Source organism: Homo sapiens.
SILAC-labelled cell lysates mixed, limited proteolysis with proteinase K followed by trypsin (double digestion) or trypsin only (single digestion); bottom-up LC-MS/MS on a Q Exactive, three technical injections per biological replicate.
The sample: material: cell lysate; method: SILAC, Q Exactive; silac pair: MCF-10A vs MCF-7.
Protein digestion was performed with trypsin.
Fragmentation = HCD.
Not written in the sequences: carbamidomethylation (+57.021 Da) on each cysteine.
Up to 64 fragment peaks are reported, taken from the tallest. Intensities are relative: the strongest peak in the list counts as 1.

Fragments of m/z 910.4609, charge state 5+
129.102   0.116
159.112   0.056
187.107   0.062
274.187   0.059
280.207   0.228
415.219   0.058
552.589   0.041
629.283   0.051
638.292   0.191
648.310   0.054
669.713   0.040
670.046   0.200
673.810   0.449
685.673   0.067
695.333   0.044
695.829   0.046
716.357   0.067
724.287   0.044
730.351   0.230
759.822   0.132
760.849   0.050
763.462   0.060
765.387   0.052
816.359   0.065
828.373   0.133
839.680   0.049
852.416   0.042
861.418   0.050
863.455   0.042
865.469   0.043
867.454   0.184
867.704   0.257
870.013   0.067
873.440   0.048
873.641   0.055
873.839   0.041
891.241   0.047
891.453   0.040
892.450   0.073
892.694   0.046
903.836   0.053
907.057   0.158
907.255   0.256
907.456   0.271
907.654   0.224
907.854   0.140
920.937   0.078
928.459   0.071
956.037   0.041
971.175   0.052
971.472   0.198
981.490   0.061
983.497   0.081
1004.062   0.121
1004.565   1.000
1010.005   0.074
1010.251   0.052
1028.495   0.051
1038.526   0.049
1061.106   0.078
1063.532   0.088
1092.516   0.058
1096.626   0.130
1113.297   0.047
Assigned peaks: 861.418 is y7, 695.333 is y11^2+, 828.373 is y13^2+ +HE, 552.589 is y13^3+, 920.937 is y15^2+ +GK, 971.472 is y16^2+ +T, 685.673 is y17^3+ +I, 1092.516 is y18^2+ +E, 928.459 is y24^3+, 971.175 is y25^3+ +K, 187.107 is b2 +VS, 415.219 is b4 +LD, 765.387 is b7 +VNH, 983.497 is b9 +FA, 1063.532 is b10-NH3, 159.112 is a2, 907.057 is parent-NH3^5+, 695.829 is y11^2+ isotope, 907.255 is parent-NH3^5+ isotope, 907.456 is parent-NH3^5+ 2nd isotope, 907.654 is parent-NH3^5+ 3rd isotope
Peptide: VSLDVNHFAPDELTVKTKDGVVEITGKHEERQDEHGYISR
Certainty: 90%
PTMs: none
Elemental formula: C197H311N57O67
Monoisotopic mass: 4547.2681 Da
Share of listed intensity explained: 30%
Backbone bonds with an ion: 13 of 39
Taxon: Homo sapiens
Order not fixed by the main ion series: V1-S2, L3-D4, V5-H7, F8-A9, P10-V15, T17-V22, G26-K27, H28-E29, E30-D33, E34-R40